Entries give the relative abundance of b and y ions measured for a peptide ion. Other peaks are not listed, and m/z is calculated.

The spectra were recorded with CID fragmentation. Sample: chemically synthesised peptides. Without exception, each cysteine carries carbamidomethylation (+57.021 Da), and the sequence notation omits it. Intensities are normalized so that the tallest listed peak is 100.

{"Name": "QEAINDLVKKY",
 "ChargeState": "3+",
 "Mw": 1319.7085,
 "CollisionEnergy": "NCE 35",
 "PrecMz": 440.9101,
 "peaks": [[182.081, 45, "y1"], [219.639, 1, "y3++"], [258.108, 4, "b2"], [269.173, 12, "y4++"], [310.176, 15, "y2"], [325.715, 34, "y5++"], [329.146, 2, "b3"], [383.229, 20, "y6++"], [438.271, 1, "y3"], [440.250, 1, "y7++"], [496.792, 73, "y8++"], [506.277, 1, "b9++"], [532.311, 100, "y9++"], [537.340, 92, "y4"], [556.273, 1, "b5"], [570.325, 34, "b10++"], [596.832, 9, "y10++"], [650.424, 15, "y5"], [671.299, 3, "b6"], [765.451, 2, "y6"], [784.384, 2, "b7"], [879.493, 1, "y7"], [883.452, 1, "b8"]]}

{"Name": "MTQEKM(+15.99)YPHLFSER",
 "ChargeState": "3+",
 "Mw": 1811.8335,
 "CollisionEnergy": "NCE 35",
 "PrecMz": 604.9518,
 "peaks": [[175.119, 13, "y1"], [196.100, 1, "y3++"], [233.095, 17, "b2"], [269.635, 2, "y4++"], [304.162, 4, "y2"], [326.177, 14, "y5++"], [361.154, 9, "b3"], [383.167, 4, "b6++"], [391.194, 22, "y3"], [394.706, 29, "y6++"], [443.233, 39, "y7++"], [464.699, 5, "b7++"], [490.197, 28, "b4"], [513.225, 10, "b8++"], [538.262, 100, "y4"], [581.755, 55, "b9++"], [598.282, 36, "y9++"], [618.292, 10, "b5"], [638.297, 20, "b10++"], [651.346, 92, "y5"], [662.329, 94, "y10++"], [711.831, 8, "b11++"], [726.851, 71, "y11++"], [765.327, 9, "b6"], [788.405, 33, "y6"], [790.880, 60, "y12++"], [819.868, 36, "b13++"], [841.404, 58, "y13++"], [885.458, 32, "y7"], [928.390, 16, "b7"], [1025.443, 4, "b8"], [1048.521, 13, "y8"], [1195.556, 4, "y9"]]}

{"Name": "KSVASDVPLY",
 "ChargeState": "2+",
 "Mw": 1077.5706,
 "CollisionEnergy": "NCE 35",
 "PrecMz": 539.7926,
 "peaks": [[182.081, 22, "y1"], [216.134, 1, "b2"], [237.140, 1, "b5++"], [295.165, 3, "y2"], [315.203, 1, "b3"], [344.187, 1, "b7++"], [386.240, 4, "b4"], [392.218, 99, "y3"], [449.256, 16, "b9++"], [473.272, 3, "b5"], [491.286, 3, "y4"], [588.299, 3, "b6"], [606.313, 2, "y5"], [687.367, 100, "b7"], [693.345, 3, "y6"], [764.383, 2, "y7"], [784.420, 5, "b8"], [863.451, 1, "y8"], [897.504, 88, "b9"], [950.483, 1, "y9"]]}

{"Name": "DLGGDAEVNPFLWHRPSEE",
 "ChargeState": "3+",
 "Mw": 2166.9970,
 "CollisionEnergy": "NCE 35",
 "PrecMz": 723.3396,
 "peaks": [[229.118, 2, "b2"], [277.103, 1, "y2"], [286.140, 1, "b3"], [343.161, 1, "b4"], [364.135, 1, "y3"], [377.678, 1, "y6++"], [458.188, 3, "b5"], [461.188, 1, "y4"], [470.717, 1, "y7++"], [527.259, 1, "y8++"], [529.225, 2, "b6"], [600.793, 1, "y9++"], [617.289, 1, "y5"], [649.320, 2, "y10++"], [658.268, 3, "b7"], [706.341, 7, "y11++"], [754.348, 1, "y6"], [755.875, 14, "y12++"], [757.336, 2, "b8"], [776.365, 1, "b14++"], [820.397, 15, "y13++"], [854.416, 1, "b15++"], [855.915, 20, "y14++"], [871.379, 1, "b9"], [902.942, 1, "b16++"], [913.429, 9, "y15++"], [940.427, 1, "y7"], [941.940, 14, "y16++"], [968.432, 1, "b10"], [970.450, 100, "y17++"], [1010.979, 1, "b18++"], [1026.992, 1, "y18++"], [1053.511, 1, "y8"], [1115.500, 1, "b11"], [1200.580, 1, "y9"], [1297.632, 1, "y10"], [1411.675, 1, "y11"], [1510.744, 1, "y12"]]}

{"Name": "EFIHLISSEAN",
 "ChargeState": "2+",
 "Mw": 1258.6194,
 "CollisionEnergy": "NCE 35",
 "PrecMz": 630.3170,
 "peaks": [[204.098, 15, "y2"], [277.118, 3, "b2"], [333.140, 10, "y3"], [377.218, 1, "b6++"], [390.202, 2, "b3"], [420.173, 21, "y4"], [435.719, 1, "y8++"], [464.250, 1, "b8++"], [492.261, 1, "y9++"], [507.205, 84, "y5"], [527.261, 4, "b4"], [528.772, 13, "b9++"], [564.290, 54, "b10++"], [565.796, 3, "y10++"], [640.345, 9, "b5"], [733.373, 4, "y7"], [753.429, 100, "b6"], [840.461, 25, "b7"], [870.432, 6, "y8"], [927.493, 12, "b8"], [983.516, 3, "y9"], [1056.536, 32, "b9"], [1127.573, 65, "b10"], [1130.584, 1, "y10"]]}

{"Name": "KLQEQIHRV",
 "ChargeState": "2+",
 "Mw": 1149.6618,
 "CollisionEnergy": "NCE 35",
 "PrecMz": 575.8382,
 "peaks": [[242.186, 11, "b2"], [274.187, 28, "y2"], [314.177, 1, "b5++"], [370.245, 5, "b3"], [391.219, 2, "y6++"], [411.246, 44, "y3"], [439.248, 3, "b7++"], [455.249, 14, "y7++"], [499.287, 12, "b4"], [511.791, 77, "y8++"], [517.299, 100, "b8++"], [524.330, 21, "y4"], [627.346, 4, "b5"], [652.389, 39, "y5"], [740.430, 12, "b6"], [781.432, 44, "y6"], [877.489, 26, "b7"], [909.490, 48, "y7"], [1022.574, 18, "y8"], [1033.590, 1, "b8"]]}

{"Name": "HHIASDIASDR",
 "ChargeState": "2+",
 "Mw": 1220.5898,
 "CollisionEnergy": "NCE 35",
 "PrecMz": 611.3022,
 "peaks": [[175.119, 1, "y1"], [275.125, 31, "b2"], [281.153, 1, "y5++"], [290.146, 1, "y2"], [331.156, 1, "b6++"], [377.178, 2, "y3"], [382.183, 1, "y7++"], [388.209, 10, "b3"], [417.701, 1, "y8++"], [423.217, 1, "b8++"], [448.215, 2, "y4"], [459.246, 5, "b4"], [466.733, 1, "b9++"], [474.243, 2, "y9++"], [542.773, 96, "y10++"], [546.278, 3, "b5"], [561.299, 20, "y5"], [661.305, 11, "b6"], [676.326, 9, "y6"], [763.358, 12, "y7"], [774.389, 4, "b7"], [834.395, 60, "y8"], [845.426, 1, "b8"], [947.479, 100, "y9"], [1047.485, 7, "b10"], [1084.538, 5, "y10"]]}

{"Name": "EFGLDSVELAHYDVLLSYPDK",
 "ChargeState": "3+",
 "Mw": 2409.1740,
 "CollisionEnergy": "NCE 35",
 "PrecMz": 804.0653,
 "peaks": [[262.140, 1, "y2"], [277.118, 6, "b2"], [334.140, 1, "b3"], [359.193, 15, "y3"], [361.690, 1, "y6++"], [418.232, 6, "y7++"], [447.224, 2, "b4"], [467.766, 3, "y8++"], [522.256, 44, "y4"], [525.279, 1, "y9++"], [562.251, 1, "b5"], [606.811, 1, "y10++"], [609.288, 70, "y5"], [649.283, 1, "b6"], [681.322, 1, "b12++"], [722.372, 58, "y6"], [738.836, 3, "b13++"], [748.351, 2, "b7"], [767.401, 48, "y13++"], [788.370, 7, "b14++"], [831.922, 100, "y14++"], [835.456, 62, "y7"], [844.912, 4, "b15++"], [877.394, 1, "b8"], [934.524, 11, "y8"], [990.478, 1, "b9"], [1026.502, 2, "b18++"], [1049.551, 5, "y9"], [1061.515, 1, "b10"], [1075.028, 1, "b19++"], [1132.542, 4, "b20++"], [1141.073, 1, "y20++"], [1198.574, 1, "b11"], [1212.615, 4, "y10"], [1349.674, 1, "y11"], [1361.637, 1, "b12"], [1420.711, 1, "y12"], [1533.795, 1, "y13"], [1662.837, 1, "y14"]]}

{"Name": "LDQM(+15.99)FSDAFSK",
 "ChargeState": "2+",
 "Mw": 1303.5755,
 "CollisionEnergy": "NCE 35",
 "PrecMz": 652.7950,
 "peaks": [[229.118, 4, "b2"], [234.145, 22, "y2"], [284.142, 1, "y5++"], [357.177, 12, "b3"], [381.213, 22, "y3"], [401.193, 2, "y7++"], [452.250, 31, "y4"], [474.710, 1, "y8++"], [504.212, 30, "b4"], [538.740, 100, "y9++"], [567.277, 23, "y5"], [596.253, 36, "y10++"], [738.313, 6, "b6"], [801.378, 87, "y7"], [853.340, 14, "b7"], [924.377, 9, "b8"], [948.413, 49, "y8"], [1071.445, 21, "b9"], [1076.472, 9, "y9"], [1158.477, 6, "b10"], [1191.499, 5, "y10"]]}

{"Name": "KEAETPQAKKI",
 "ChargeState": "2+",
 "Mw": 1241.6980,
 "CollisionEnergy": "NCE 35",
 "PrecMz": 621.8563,
 "peaks": [[258.145, 3, "b2"], [260.197, 20, "y2"], [294.197, 4, "y5++"], [458.225, 15, "b4"], [459.329, 3, "y4"], [493.287, 8, "y9++"], [556.309, 100, "b10++"], [557.809, 21, "y10++"], [559.272, 19, "b5"], [587.388, 7, "y5"], [684.440, 40, "y6"], [784.384, 8, "b7"], [785.488, 22, "y7"], [855.421, 38, "b8"], [983.516, 73, "b9"], [985.568, 18, "y9"], [1114.610, 23, "y10"]]}

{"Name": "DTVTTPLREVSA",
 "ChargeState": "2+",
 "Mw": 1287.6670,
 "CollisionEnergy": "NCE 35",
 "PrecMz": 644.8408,
 "peaks": [[217.082, 1, "b2"], [276.155, 1, "y3"], [316.150, 5, "b3"], [386.222, 1, "y7++"], [405.198, 2, "y4"], [417.198, 12, "b4"], [436.745, 1, "y8++"], [487.269, 2, "y9++"], [507.267, 11, "b9++"], [518.246, 12, "b5"], [536.803, 12, "y10++"], [556.801, 50, "b10++"], [561.299, 8, "y5"], [587.327, 3, "y11++"], [600.317, 91, "b11++"], [615.298, 2, "b6"], [674.383, 1, "y6"], [728.383, 2, "b7"], [771.436, 100, "y7"], [872.484, 27, "y8"], [884.484, 9, "b8"], [973.531, 30, "y9"], [1013.526, 15, "b9"], [1072.600, 3, "y10"], [1112.595, 79, "b10"], [1199.627, 1, "b11"]]}

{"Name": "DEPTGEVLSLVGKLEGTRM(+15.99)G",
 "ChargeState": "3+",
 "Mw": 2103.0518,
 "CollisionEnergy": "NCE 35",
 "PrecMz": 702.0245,
 "peaks": [[223.075, 1, "y2"], [245.077, 5, "b2"], [269.126, 1, "y5++"], [333.647, 1, "y6++"], [342.130, 1, "b3"], [379.176, 1, "y3"], [390.189, 1, "y7++"], [443.177, 1, "b4"], [454.237, 1, "y8++"], [480.223, 2, "y4"], [482.748, 1, "y9++"], [500.199, 1, "b5"], [532.282, 1, "y10++"], [537.245, 3, "y5"], [588.824, 2, "y11++"], [629.241, 2, "b6"], [632.340, 3, "y12++"], [663.351, 1, "b13++"], [666.288, 2, "y6"], [688.882, 2, "y13++"], [719.893, 1, "b14++"], [728.310, 1, "b7"], [738.416, 4, "y14++"], [779.372, 1, "y7"], [784.414, 2, "b15++"], [802.937, 2, "y15++"], [812.925, 1, "b16++"], [831.448, 9, "y16++"], [841.394, 1, "b8"], [863.449, 1, "b17++"], [881.972, 6, "y17++"], [907.467, 2, "y8"], [928.426, 1, "b9"], [930.498, 100, "y18++"], [941.499, 1, "b18++"], [964.488, 1, "y9"], [995.020, 1, "y19++"], [1041.510, 1, "b10"], [1063.556, 1, "y10"], [1140.578, 1, "b11"], [1176.641, 1, "y11"], [1197.600, 1, "b12"], [1325.695, 1, "b13"], [1438.779, 1, "b14"]]}

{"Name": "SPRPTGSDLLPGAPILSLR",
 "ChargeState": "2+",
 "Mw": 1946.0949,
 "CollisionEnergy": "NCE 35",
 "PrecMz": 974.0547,
 "peaks": [[288.203, 1, "y2"], [341.193, 4, "b3"], [375.235, 2, "y3"], [438.246, 1, "b4"], [456.233, 1, "b9++"], [462.287, 1, "y9++"], [488.319, 2, "y4"], [512.775, 1, "b10++"], [539.294, 1, "b5"], [561.301, 1, "b11++"], [575.371, 1, "y11++"], [596.315, 1, "b6"], [601.403, 1, "y5"], [625.330, 1, "b13++"], [632.885, 1, "y12++"], [673.857, 1, "b14++"], [676.401, 1, "y13++"], [683.347, 2, "b7"], [698.456, 8, "y6"], [730.399, 1, "b15++"], [755.435, 1, "y15++"], [769.493, 5, "y7"], [798.374, 84, "b8"], [803.962, 1, "y16++"], [826.515, 3, "y8"], [830.457, 2, "b17++"], [882.012, 46, "y17++"], [886.999, 2, "b18++"], [911.458, 8, "b9"], [923.567, 44, "y9"], [930.539, 6, "y18++"], [1024.542, 23, "b10"], [1036.651, 11, "y10"], [1121.595, 1, "b11"], [1149.735, 100, "y11"], [1178.616, 2, "b12"], [1249.654, 15, "b13"], [1264.762, 4, "y12"], [1346.706, 1, "b14"], [1351.794, 2, "y13"], [1408.816, 3, "y14"], [1459.790, 3, "b15"], [1509.864, 1, "y15"], [1572.874, 3, "b16"], [1606.916, 23, "y16"], [1659.906, 1, "b17"], [1772.990, 5, "b18"]]}

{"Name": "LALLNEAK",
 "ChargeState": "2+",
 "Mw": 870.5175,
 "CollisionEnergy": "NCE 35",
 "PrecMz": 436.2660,
 "peaks": [[147.113, 1, "y1"], [185.128, 33, "b2"], [218.150, 5, "y2"], [298.213, 12, "b3"], [344.205, 15, "y6++"], [347.193, 1, "y3"], [379.724, 1, "y7++"], [411.297, 7, "b4"], [461.235, 19, "y4"], [525.340, 1, "b5"], [574.320, 30, "y5"], [654.382, 3, "b6"], [687.404, 100, "y6"], [725.419, 1, "b7"], [758.441, 11, "y7"]]}